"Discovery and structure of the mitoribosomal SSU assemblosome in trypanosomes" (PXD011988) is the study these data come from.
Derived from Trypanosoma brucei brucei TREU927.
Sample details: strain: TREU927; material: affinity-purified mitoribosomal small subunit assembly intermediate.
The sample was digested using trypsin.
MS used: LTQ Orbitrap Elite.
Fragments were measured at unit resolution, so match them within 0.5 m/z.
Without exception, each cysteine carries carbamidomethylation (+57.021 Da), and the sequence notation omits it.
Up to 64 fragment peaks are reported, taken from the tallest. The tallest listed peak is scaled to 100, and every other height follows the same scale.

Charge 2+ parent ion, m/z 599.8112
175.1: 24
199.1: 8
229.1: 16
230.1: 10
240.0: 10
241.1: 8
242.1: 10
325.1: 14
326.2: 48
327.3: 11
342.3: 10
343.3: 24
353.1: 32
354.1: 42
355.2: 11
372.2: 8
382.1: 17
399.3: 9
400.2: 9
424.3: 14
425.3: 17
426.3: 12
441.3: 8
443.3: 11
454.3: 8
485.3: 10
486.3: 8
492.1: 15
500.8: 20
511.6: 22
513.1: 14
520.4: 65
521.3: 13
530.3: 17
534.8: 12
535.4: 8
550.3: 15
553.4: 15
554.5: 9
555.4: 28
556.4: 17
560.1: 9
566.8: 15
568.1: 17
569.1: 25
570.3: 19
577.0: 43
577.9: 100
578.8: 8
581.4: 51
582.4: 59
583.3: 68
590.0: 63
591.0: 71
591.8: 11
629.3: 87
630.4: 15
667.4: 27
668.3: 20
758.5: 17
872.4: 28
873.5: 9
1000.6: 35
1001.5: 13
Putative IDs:
#1 VVGANEPNTAAR (prob. 0.99)
Chemical formula: C49H83N17O18 | Theoretical neutral mass: 1197.6102 Da | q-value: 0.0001 | Species: Trypanosoma brucei | Neutral mass: 1197.608 Da
Fragment matches: y6 at 629.3; p-H2O²⁺ at 591.0; y10 at 1000.6; y8 at 872.4; b7 at 667.4; y1 at 175.1; y10²⁺ at 500.8; y7 at 758.5; y11²⁺ at 550.3; b6-NH3 at 553.4; y6 13C at 630.4; b5-NH3 at 424.3; y10 13C at 1001.5; y8 13C at 873.5; y4-H2O at 400.2; b5 at 441.3; b2 at 199.1